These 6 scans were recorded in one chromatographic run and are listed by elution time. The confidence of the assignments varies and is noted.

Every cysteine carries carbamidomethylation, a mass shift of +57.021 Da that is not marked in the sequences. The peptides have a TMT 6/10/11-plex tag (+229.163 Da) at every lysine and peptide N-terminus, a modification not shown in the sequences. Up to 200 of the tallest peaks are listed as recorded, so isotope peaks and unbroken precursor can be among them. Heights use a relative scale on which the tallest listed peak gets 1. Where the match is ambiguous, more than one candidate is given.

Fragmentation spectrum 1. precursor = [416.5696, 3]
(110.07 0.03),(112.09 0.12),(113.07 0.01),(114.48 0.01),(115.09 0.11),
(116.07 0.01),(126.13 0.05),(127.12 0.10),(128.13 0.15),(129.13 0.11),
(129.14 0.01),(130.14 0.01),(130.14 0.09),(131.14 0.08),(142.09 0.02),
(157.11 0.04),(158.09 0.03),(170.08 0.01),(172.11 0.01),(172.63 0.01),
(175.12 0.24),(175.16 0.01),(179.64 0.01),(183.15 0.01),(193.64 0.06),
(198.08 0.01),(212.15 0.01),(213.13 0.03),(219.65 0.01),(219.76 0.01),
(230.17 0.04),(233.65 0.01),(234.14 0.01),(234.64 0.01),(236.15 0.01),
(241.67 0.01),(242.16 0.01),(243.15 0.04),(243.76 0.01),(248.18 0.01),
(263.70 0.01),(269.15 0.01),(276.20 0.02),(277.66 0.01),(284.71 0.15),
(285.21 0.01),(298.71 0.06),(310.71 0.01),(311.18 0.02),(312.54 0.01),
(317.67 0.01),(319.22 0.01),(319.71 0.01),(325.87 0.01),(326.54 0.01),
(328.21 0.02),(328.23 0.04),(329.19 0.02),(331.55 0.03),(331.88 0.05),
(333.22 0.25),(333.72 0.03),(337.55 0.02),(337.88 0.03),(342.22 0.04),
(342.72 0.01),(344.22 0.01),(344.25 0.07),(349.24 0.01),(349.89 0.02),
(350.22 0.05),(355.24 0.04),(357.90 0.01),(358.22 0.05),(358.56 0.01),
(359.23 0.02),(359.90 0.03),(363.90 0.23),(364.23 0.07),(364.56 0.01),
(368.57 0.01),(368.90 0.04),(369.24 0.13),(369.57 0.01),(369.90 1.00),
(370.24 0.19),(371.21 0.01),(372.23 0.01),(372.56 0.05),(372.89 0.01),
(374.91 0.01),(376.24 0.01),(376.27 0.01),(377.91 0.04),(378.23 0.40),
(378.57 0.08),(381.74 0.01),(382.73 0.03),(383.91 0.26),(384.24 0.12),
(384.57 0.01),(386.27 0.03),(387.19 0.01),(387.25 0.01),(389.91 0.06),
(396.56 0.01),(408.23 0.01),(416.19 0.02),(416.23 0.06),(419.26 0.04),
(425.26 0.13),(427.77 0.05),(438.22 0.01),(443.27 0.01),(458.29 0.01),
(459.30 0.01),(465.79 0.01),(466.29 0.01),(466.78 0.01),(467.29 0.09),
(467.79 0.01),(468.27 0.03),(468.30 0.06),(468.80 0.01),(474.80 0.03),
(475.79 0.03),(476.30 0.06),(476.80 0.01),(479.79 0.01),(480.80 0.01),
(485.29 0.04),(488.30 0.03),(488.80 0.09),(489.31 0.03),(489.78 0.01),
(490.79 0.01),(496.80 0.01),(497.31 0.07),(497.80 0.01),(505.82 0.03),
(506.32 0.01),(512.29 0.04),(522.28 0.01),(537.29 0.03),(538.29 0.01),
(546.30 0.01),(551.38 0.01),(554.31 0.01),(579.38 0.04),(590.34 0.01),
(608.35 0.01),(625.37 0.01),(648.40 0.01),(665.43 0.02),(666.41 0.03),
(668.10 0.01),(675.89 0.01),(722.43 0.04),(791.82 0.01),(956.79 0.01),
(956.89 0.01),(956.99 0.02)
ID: RPLS(+79.97)PGRR
Probability: 0.60
Could also be: none found
Neutral mass: 1246.687 Da
Ion assignments: 112.09 imm(R-17), 126.13 reporter ion, 127.12 reporter ion, 128.13 reporter ion, 129.13 reporter ion, 129.14 reporter ion, 130.14 reporter ion, 130.14 reporter ion, 131.14 reporter ion, 157.11 y(1)-18, 158.09 y(1)-17, 175.12 y(1), 193.64 b(1)^2, 230.17 cleaved tag, 233.65 b(2)-17^2, 234.64 y(4)-17^2, 242.16 b(2)^2, 243.15 y(4)^2, 277.66 y(5)-98^2, 298.71 b(3)^2, 311.18 PGR internal, 333.22 b(4)-98^2, 333.72 b(4)-98^2 iso1, 371.21 y(3)-17, 381.74 b(5)-98^2, 382.73 y(7)-98^2, 383.91 prec-98^3, 386.27 b(1), 466.29 b(2)-17, 468.27 y(4)-17, 485.29 y(4), 488.30 b(7)-98^2, 537.29 b(7)^2, 554.31 y(5)-98, 579.38 b(3)-17, 665.43 b(4)-98

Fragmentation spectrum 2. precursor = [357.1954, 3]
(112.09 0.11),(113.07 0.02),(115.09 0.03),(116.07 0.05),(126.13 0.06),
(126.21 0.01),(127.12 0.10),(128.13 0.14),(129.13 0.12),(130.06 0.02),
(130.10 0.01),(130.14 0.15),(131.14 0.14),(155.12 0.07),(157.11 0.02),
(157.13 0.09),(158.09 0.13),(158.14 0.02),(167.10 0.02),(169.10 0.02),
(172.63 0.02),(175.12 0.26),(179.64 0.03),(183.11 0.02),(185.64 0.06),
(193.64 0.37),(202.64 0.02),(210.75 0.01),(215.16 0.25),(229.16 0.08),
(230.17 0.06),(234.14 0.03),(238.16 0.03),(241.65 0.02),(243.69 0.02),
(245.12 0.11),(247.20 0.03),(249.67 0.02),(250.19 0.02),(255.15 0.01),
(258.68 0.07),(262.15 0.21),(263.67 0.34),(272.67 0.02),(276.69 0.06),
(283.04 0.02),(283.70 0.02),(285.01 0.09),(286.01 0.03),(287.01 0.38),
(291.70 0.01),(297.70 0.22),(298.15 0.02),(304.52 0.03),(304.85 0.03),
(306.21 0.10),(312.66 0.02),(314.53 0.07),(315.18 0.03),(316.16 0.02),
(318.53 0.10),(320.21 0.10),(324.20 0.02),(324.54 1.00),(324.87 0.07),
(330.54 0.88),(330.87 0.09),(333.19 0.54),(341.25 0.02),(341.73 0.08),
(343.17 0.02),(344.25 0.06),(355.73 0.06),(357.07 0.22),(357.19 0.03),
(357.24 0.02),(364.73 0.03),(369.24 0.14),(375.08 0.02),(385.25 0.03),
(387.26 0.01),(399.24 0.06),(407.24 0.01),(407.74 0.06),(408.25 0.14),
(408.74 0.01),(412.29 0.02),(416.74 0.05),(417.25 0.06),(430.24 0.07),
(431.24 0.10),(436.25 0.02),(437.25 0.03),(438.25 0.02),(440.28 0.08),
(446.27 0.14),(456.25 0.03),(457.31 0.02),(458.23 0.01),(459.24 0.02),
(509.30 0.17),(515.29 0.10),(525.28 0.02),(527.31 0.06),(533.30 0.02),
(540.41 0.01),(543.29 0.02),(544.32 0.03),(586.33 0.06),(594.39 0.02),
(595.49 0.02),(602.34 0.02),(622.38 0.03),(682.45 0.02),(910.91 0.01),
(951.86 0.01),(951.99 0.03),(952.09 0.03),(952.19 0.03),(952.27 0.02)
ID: RAS(+79.97)LASR
Probability: 0.90
Could also be: none found
Modified residues: phosphorylation on S3; Monoisotopic mass: 1068.5644 Da; Error: -0.0 ppm; Neutral mass: 1068.564 Da
Ion assignments: 112.09 imm(R-17), 126.13 reporter ion, 127.12 reporter ion, 128.13 reporter ion, 129.13 reporter ion, 130.14 reporter ion, 131.14 reporter ion, 157.11 y(1)-18, 158.09 y(1)-17, 167.10 y(3)^2, 175.12 y(1), 193.64 b(1)^2, 229.16 b(2)^2, 230.17 cleaved tag, 245.12 y(2)-17, 262.15 y(2), 263.67 b(3)-98^2, 312.66 b(3)^2, 315.18 y(3)-18, 316.16 y(3)-17, 320.21 b(4)-98^2, 324.54 prec-98^3, 324.87 prec-98^3 iso1, 333.19 y(3), 357.19 prec^3, 399.24 b(6)-98^2, 440.28 b(2)-17, 446.27 y(4), 457.31 b(2), 515.29 y(5)-98, 586.33 y(6)-98

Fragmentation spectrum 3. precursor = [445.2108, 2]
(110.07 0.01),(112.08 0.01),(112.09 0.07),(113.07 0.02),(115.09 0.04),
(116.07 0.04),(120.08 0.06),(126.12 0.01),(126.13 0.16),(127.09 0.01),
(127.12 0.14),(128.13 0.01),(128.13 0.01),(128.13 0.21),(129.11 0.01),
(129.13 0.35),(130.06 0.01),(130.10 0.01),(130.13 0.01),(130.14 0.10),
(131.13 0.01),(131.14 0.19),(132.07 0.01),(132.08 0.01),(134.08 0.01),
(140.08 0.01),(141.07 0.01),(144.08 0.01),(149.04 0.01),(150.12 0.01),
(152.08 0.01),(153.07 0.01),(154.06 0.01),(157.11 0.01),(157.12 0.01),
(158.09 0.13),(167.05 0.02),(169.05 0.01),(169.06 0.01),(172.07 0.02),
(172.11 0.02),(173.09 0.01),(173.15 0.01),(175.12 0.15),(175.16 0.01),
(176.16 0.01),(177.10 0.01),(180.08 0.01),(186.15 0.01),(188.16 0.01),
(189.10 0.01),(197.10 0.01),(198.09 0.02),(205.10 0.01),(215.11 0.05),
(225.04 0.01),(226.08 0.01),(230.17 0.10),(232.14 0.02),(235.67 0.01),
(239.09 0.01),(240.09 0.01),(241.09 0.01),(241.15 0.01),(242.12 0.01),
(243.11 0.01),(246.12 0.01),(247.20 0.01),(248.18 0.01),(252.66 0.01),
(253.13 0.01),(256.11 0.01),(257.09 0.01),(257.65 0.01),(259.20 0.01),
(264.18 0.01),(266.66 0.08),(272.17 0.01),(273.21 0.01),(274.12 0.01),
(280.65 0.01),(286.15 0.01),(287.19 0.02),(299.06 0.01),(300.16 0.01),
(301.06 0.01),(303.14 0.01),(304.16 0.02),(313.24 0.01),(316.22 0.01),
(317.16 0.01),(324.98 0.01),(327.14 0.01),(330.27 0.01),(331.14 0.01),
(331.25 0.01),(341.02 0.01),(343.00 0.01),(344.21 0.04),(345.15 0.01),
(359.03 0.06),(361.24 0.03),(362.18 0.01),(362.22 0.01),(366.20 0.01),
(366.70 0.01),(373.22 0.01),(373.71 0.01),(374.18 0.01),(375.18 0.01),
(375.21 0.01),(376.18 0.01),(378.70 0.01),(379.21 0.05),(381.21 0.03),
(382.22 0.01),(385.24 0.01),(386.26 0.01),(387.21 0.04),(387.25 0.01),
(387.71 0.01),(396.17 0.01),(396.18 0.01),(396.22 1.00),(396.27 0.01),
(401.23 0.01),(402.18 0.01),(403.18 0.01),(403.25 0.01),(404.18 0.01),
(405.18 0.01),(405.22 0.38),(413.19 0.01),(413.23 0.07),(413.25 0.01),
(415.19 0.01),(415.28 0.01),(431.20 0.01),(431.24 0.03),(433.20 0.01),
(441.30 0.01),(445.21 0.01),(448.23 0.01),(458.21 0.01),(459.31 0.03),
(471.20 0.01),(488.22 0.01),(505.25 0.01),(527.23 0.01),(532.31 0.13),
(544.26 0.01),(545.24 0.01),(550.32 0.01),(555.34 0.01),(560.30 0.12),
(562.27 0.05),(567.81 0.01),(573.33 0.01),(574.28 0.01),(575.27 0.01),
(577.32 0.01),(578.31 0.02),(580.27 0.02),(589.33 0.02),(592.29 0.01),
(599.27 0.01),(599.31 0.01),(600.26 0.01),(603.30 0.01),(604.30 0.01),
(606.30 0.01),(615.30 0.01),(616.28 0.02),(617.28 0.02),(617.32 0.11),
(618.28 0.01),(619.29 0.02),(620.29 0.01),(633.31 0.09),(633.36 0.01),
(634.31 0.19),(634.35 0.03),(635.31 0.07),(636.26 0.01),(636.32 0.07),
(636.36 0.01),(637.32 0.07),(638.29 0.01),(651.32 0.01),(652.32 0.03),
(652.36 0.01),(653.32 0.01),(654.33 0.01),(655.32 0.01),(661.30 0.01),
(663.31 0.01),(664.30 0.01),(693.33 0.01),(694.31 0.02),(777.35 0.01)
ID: not identified
Neutral mass: 888.407 Da

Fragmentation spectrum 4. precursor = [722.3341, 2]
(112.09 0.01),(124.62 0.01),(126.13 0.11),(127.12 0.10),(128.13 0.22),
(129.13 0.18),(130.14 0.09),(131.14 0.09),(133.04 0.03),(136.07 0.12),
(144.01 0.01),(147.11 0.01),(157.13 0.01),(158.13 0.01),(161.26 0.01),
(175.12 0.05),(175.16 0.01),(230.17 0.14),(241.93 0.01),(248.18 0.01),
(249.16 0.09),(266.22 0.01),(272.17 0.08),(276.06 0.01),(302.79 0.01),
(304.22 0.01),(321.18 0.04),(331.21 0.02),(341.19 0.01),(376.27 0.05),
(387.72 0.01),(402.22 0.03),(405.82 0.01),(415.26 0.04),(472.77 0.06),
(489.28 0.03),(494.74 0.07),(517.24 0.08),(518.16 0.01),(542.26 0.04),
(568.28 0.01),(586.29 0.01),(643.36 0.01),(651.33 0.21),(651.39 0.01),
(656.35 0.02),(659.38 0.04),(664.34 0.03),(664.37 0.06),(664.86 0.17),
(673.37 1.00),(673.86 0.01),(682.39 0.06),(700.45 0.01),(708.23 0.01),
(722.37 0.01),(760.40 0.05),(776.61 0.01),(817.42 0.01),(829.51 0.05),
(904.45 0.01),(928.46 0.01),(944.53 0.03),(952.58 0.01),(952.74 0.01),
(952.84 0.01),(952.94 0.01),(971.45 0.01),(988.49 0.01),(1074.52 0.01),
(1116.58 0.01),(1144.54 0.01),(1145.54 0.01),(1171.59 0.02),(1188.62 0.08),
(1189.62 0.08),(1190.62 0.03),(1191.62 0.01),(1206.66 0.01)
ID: TASVGDGSTS(+79.97)PR
Probability: 0.50
Could also be: TASVGDGS(+79.97)TSPR (prob. 0.10); TASVGDGST(+79.97)SPR (prob. 0.05)
The doubt is over which residue is modified.
Neutral mass: 1442.654 Da
Ion assignments under the best match: 112.09 imm(R-17), 126.13 reporter ion, 127.12 reporter ion, 128.13 reporter ion, 129.13 reporter ion, 130.14 reporter ion, 131.14 reporter ion, 175.12 y(1), 230.17 cleaved tag, 272.17 y(2), 331.21 b(1), 341.19 y(3)-98, 489.28 b(3), 586.29 y(6)-98, 760.40 b(6), 817.42 b(7), 904.45 b(8), 1074.52 b(10)-98

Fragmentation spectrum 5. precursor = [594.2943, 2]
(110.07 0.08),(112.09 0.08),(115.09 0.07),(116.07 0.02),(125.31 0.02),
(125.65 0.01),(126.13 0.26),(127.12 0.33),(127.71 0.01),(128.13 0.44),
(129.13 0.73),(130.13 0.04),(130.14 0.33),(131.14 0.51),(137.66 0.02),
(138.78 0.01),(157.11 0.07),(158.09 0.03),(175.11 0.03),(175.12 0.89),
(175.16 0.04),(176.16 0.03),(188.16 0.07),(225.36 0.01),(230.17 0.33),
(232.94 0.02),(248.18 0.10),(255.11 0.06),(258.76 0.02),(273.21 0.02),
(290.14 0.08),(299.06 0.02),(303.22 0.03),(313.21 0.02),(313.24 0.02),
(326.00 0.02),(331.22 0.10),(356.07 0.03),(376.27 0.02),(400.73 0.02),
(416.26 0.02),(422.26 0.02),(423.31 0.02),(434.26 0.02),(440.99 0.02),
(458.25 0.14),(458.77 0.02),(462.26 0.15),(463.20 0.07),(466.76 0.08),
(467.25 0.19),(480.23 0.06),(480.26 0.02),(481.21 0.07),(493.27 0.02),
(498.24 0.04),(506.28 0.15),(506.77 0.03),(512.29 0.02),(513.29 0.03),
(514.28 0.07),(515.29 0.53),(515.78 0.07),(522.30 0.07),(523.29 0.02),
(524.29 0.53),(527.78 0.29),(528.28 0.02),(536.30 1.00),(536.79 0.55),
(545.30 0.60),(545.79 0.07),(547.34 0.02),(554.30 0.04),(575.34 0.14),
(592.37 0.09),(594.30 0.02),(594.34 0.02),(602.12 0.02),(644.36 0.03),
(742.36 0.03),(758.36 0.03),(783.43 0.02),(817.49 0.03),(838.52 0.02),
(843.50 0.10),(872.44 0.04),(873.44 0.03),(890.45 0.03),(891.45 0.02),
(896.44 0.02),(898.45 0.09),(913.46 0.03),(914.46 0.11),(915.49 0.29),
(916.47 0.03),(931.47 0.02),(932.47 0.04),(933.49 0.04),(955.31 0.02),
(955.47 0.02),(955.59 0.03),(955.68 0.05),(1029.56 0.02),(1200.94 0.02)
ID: TMLS(+79.97)RDR
Probability: 0.85
Could also be: none found
Modified residues: phosphorylation on S4; Monoisotopic mass: 1186.5732 Da; Error: +0.7 ppm; Organism: Chlamydomonas reinhardtii; Neutral mass: 1186.574 Da
Ion assignments: 112.09 imm(R-17), 126.13 reporter ion, 127.12 reporter ion, 128.13 reporter ion, 129.13 reporter ion, 130.13 reporter ion, 130.14 reporter ion, 131.14 reporter ion, 157.11 y(1)-18, 158.09 y(1)-17, 175.12 y(1), 230.17 cleaved tag, 290.14 y(2), 303.22 a(1), 331.22 b(1), 400.73 b(5)-98^2, 434.26 a(2), 458.25 b(6)-98^2, 462.26 b(2), 545.30 prec-98^2, 547.34 a(3), 575.34 b(3), 644.36 b(4)-98, 915.49 b(6)-98

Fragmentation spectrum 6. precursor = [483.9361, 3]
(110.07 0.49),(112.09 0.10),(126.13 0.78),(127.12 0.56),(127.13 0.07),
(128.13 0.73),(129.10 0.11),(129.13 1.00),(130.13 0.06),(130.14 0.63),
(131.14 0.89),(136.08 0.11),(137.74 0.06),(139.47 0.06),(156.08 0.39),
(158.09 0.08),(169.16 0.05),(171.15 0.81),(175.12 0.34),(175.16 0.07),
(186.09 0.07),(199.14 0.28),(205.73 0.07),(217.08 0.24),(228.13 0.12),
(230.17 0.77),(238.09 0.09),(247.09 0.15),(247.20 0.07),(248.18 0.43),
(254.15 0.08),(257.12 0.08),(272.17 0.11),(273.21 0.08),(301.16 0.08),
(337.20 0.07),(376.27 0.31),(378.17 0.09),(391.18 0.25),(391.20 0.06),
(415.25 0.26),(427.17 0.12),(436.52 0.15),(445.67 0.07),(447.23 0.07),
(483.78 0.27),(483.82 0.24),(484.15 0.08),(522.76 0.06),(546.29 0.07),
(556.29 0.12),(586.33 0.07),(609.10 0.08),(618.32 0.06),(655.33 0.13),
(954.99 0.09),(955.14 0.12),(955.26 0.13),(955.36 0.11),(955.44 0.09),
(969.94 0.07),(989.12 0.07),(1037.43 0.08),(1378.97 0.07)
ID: unknown
Neutral mass: 1448.786 Da

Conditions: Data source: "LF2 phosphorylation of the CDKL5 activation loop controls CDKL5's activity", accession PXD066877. Sample species: Chlamydomonas reinhardtii. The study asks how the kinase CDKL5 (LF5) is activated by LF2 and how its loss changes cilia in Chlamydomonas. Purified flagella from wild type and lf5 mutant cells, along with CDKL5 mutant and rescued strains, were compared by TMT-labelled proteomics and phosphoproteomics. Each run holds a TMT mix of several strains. Experimental condition: method: TMT 6-plex, Q Exactive Plus. Enzyme: trypsin. The peptide ions were fragmented by HCD.